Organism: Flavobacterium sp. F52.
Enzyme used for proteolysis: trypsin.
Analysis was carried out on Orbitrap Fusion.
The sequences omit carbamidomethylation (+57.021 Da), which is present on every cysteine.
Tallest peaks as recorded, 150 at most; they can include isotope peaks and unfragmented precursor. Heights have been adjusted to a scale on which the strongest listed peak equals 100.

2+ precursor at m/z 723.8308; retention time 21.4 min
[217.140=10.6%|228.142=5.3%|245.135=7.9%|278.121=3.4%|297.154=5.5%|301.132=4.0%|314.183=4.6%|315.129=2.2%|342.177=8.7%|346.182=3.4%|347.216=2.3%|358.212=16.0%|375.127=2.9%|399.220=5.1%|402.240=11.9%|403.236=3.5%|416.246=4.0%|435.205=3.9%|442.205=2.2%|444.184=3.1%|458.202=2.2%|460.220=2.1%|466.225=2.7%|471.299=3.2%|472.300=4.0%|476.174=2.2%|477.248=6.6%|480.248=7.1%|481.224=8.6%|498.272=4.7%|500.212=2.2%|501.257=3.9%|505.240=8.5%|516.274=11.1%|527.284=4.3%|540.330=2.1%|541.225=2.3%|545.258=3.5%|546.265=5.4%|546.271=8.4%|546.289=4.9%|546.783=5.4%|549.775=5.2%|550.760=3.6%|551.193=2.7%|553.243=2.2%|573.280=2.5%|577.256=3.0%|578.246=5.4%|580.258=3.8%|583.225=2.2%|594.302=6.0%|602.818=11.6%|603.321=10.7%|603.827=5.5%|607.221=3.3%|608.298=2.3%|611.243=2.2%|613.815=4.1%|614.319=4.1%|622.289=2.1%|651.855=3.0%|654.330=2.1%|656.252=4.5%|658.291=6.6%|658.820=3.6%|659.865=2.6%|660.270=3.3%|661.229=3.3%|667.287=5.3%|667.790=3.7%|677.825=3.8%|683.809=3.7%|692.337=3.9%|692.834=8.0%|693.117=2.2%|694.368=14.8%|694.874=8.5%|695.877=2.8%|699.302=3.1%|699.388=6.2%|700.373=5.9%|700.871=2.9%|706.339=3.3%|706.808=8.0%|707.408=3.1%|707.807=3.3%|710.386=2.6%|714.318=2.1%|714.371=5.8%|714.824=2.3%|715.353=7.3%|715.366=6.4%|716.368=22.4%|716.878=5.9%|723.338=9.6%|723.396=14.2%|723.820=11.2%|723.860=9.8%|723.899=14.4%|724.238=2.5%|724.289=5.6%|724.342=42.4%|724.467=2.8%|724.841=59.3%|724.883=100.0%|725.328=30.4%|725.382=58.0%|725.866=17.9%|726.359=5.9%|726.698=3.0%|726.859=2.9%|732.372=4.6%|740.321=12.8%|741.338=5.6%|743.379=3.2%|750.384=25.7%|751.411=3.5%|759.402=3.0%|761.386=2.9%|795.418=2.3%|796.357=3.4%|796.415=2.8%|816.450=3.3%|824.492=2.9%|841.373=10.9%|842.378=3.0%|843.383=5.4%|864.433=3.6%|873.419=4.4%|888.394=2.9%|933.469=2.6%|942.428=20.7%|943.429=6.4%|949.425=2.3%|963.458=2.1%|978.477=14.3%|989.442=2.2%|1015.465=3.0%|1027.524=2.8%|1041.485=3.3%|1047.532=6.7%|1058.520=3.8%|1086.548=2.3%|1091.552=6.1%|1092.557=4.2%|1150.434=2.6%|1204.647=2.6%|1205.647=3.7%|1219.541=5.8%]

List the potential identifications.
INNYTTMESM(+15.99)VK [fairly high]

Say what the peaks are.
314.183 a3
342.177 b3
477.248 a4
480.248 y4
505.240 b4
553.243 y9^2
658.291 y11-H2O^2
667.287 y11^2
667.790 y11^2 iso1
714.824 precursor-H2O^2
740.321 y6
841.373 y7
842.378 y7 iso1
942.428 y8
943.429 y8 iso1
949.425 b8-H2O
1041.485 y9-CH4SO
1219.541 y10

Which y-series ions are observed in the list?
y4, y6, y7, y8, y9, y10 and y11.

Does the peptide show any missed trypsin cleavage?
There are none.

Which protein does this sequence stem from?
Dipeptidyl-peptidase (NU08_3140, A0A444VWJ3, Flavobacterium anhuiense), residues 589 to 600 (shared; other genes: 1).

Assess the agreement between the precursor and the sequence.
Calculation gives m/z 723.8338, hence an error of -4.1 ppm.